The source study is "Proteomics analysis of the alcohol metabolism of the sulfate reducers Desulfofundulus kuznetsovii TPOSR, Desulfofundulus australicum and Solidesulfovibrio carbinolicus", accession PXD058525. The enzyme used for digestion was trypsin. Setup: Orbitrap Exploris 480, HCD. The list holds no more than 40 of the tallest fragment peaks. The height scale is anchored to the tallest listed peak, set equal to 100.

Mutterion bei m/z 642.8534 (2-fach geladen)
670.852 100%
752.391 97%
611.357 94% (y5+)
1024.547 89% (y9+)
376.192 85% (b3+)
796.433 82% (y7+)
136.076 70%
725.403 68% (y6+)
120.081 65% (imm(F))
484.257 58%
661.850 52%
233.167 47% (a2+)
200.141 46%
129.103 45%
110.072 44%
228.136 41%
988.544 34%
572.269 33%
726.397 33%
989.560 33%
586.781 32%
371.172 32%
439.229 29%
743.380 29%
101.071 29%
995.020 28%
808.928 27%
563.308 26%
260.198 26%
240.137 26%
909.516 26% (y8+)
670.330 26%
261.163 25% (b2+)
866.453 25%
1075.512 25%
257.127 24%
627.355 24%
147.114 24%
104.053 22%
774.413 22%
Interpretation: LFDLANPELPR (prob. 0.99)
Mods: none; Formula: C59H93N15O17; Monoisotopic mass: 1283.6874 Da; Explained intensity: 33%; Backbone bonds with an ion: 5 of 10; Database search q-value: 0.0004